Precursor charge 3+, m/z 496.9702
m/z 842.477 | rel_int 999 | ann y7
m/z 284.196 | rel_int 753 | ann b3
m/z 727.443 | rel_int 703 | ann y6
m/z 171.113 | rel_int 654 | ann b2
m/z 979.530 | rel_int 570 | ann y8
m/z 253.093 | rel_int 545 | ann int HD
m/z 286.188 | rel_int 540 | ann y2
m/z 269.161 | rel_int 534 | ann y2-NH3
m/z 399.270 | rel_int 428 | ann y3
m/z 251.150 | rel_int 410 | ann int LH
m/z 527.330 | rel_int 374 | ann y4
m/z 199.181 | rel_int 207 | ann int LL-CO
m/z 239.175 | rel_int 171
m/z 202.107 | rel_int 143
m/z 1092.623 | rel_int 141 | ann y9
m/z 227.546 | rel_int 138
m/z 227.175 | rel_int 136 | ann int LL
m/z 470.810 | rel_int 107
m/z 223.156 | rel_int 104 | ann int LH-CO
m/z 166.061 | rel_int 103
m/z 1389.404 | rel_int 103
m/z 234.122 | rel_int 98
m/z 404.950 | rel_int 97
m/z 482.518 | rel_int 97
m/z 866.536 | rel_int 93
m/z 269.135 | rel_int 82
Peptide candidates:
  LGLLLHDSIQIPR(me) (confidence 90%)
PTMs: methylation on R13
Formula: C68H117N19O18
Precursor error: +4.3 ppm
Matched intensity: 85%
Protein: Dystrophin (Dmd, P11531)
Protein positions: 3227-3239
Order taken from the database: L1-G2, S8-I9, P12-R13

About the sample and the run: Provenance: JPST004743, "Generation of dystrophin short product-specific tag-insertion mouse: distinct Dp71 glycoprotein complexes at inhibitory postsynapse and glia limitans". Taxonomy: Mus musculus. The protease here was trypsin. The instrument in this experiment was Q Exactive; ions were fragmented by HCD.